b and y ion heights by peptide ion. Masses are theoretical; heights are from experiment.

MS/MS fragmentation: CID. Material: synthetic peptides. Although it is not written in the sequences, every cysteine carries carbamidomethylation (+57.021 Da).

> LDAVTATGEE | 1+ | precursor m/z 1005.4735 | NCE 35
MZ: 334.124 y: 10 ion: y3+;
MZ: 399.224 y: 30 ion: b4+;
MZ: 435.172 y: 110 ion: y4+;
MZ: 500.271 y: 50 ion: b5+;
MZ: 506.209 y: 170 ion: y5+;
MZ: 571.309 y: 280 ion: b6+;
MZ: 607.257 y: 380 ion: y6+;
MZ: 672.356 y: 220 ion: b7+;
MZ: 706.325 y: 120 ion: y7+;
MZ: 729.378 y: 140 ion: b8+;
MZ: 777.362 y: 90 ion: y8+;
MZ: 858.420 y: 999 ion: b9+;
MZ: 892.389 y: 20 ion: y9+

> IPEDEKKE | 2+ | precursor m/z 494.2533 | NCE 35
MZ: 148.060 y: 20 ion: y1+;
MZ: 211.144 y: 20 ion: b2+;
MZ: 276.155 y: 30 ion: y2+;
MZ: 340.187 y: 10 ion: b3+;
MZ: 389.185 y: 20 ion: y6++;
MZ: 404.250 y: 30 ion: y3+;
MZ: 420.727 y: 160 ion: b7++;
MZ: 437.711 y: 999 ion: y7++;
MZ: 455.214 y: 40 ion: b4+;
MZ: 533.293 y: 30 ion: y4+;
MZ: 584.256 y: 40 ion: b5+;
MZ: 648.320 y: 60 ion: y5+;
MZ: 712.351 y: 30 ion: b6+;
MZ: 777.362 y: 70 ion: y6+;
MZ: 840.446 y: 40 ion: b7+;
MZ: 874.415 y: 70 ion: y7+

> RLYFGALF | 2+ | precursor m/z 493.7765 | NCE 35
MZ: 166.086 y: 340 ion: y1+;
MZ: 279.170 y: 160 ion: y2+;
MZ: 350.207 y: 20 ion: y3+;
MZ: 354.695 y: 50 ion: b6++;
MZ: 407.229 y: 20 ion: y4+;
MZ: 411.237 y: 440 ion: b7++;
MZ: 433.256 y: 40 ion: b3+;
MZ: 554.297 y: 30 ion: y5+;
MZ: 580.324 y: 30 ion: b4+;
MZ: 637.346 y: 20 ion: b5+;
MZ: 708.383 y: 430 ion: b6+;
MZ: 821.467 y: 999 ion: b7+

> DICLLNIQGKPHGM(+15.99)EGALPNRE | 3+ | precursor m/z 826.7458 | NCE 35
MZ: 389.149 y: 295 ion: b3+;
MZ: 502.233 y: 295 ion: b4+;
MZ: 515.257 y: 272 ion: y4+;
MZ: 516.743 y: 68 ion: y9++;
MZ: 613.783 y: 91 ion: y11++;
MZ: 615.317 y: 182 ion: b5+;
MZ: 628.341 y: 91 ion: y5+;
MZ: 662.309 y: 431 ion: y12++;
MZ: 695.369 y: 136 ion: b12++;
MZ: 699.378 y: 68 ion: y6+;
MZ: 723.880 y: 91 ion: b13++;
MZ: 726.357 y: 91 ion: y13++;
MZ: 729.360 y: 159 ion: b6+;
MZ: 754.867 y: 522 ion: y14++;
MZ: 756.400 y: 340 ion: y7+;
MZ: 797.397 y: 91 ion: b14++;
MZ: 818.897 y: 45 ion: y15++;
MZ: 842.444 y: 159 ion: b7+;
MZ: 861.919 y: 45 ion: b15++;
MZ: 875.439 y: 386 ion: y16++;
MZ: 885.442 y: 68 ion: y8+;
MZ: 925.948 y: 45 ion: b17++;
MZ: 932.460 y: 999 ion: y17++;
MZ: 970.503 y: 45 ion: b8+;
MZ: 982.490 y: 91 ion: b18++;
MZ: 989.002 y: 749 ion: y18++;
MZ: 1027.524 y: 45 ion: b9+;
MZ: 1032.478 y: 45 ion: y9+;
MZ: 1045.544 y: 386 ion: y19++;
MZ: 1089.499 y: 182 ion: y10+;
MZ: 1125.560 y: 363 ion: y20++;
MZ: 1155.619 y: 23 ion: b10+;
MZ: 1323.611 y: 136 ion: y12+

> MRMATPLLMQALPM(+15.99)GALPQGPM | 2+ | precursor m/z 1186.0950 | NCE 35
MZ: 490.226 y: 20 ion: b4+;
MZ: 529.244 y: 440 ion: y5+;
MZ: 591.274 y: 70 ion: b5+;
MZ: 642.328 y: 80 ion: y6+;
MZ: 770.387 y: 20 ion: y8+;
MZ: 801.411 y: 50 ion: b7+;
MZ: 865.435 y: 20 ion: b16++;
MZ: 914.495 y: 120 ion: b8+;
MZ: 917.422 y: 10 ion: y9+;
MZ: 921.977 y: 20 ion: b17++;
MZ: 970.503 y: 10 ion: b18++;
MZ: 1014.475 y: 899 ion: y10+;
MZ: 1034.532 y: 100 ion: b19++;
MZ: 1045.536 y: 140 ion: b9+;
MZ: 1063.043 y: 150 ion: b20++;
MZ: 1111.569 y: 30 ion: b21++;
MZ: 1127.559 y: 140 ion: y11+;
MZ: 1173.594 y: 30 ion: b10+;
MZ: 1244.631 y: 150 ion: b11+;
MZ: 1326.654 y: 50 ion: y13+;
MZ: 1357.715 y: 999 ion: b12+;
MZ: 1457.695 y: 60 ion: y14+;
MZ: 1570.779 y: 20 ion: y15+;
MZ: 1601.803 y: 20 ion: b14+;
MZ: 1729.862 y: 70 ion: b16+;
MZ: 1780.916 y: 90 ion: y17+;
MZ: 1842.946 y: 480 ion: b17+;
MZ: 1881.964 y: 20 ion: y18+

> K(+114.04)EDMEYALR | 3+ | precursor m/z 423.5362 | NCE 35
MZ: 175.119 y: 70 ion: y1+;
MZ: 180.124 y: 20 ion: y3++;
MZ: 186.598 y: 20 ion: b2++;
MZ: 244.111 y: 10 ion: b3++;
MZ: 261.655 y: 609 ion: y4++;
MZ: 288.203 y: 320 ion: y2+;
MZ: 309.631 y: 50 ion: b4++;
MZ: 326.177 y: 70 ion: y5++;
MZ: 359.240 y: 659 ion: y3+;
MZ: 372.188 y: 60 ion: b2+;
MZ: 374.153 y: 599 ion: b5++;
MZ: 391.697 y: 40 ion: y6++;
MZ: 449.210 y: 30 ion: y7++;
MZ: 455.684 y: 420 ion: b6++;
MZ: 487.215 y: 50 ion: b3+;
MZ: 491.203 y: 320 ion: b7++;
MZ: 513.732 y: 30 ion: y8++;
MZ: 522.303 y: 999 ion: y4+;
MZ: 547.745 y: 50 ion: b8++;
MZ: 618.255 y: 230 ion: b4+;
MZ: 651.346 y: 90 ion: y5+;
MZ: 747.298 y: 320 ion: b5+;
MZ: 910.361 y: 10 ion: b6+

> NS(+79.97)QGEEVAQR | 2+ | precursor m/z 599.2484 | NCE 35
MZ: 175.119 y: 60 ion: y1+;
MZ: 282.049 y: 100 ion: b2+;
MZ: 301.666 y: 40 ion: y5++;
MZ: 303.178 y: 250 ion: y2+;
MZ: 374.215 y: 999 ion: y3+;
MZ: 410.107 y: 70 ion: b3+;
MZ: 458.728 y: 90 ion: y8++;
MZ: 467.129 y: 250 ion: b4+;
MZ: 473.283 y: 390 ion: y4+;
MZ: 542.227 y: 509 ion: y9++;
MZ: 602.326 y: 30 ion: y5+;
MZ: 725.214 y: 140 ion: b6+;
MZ: 731.368 y: 110 ion: y6+;
MZ: 788.390 y: 410 ion: y7+;
MZ: 824.282 y: 160 ion: b7+;
MZ: 895.319 y: 10 ion: b8+;
MZ: 916.448 y: 160 ion: y8+;
MZ: 1023.378 y: 90 ion: b9+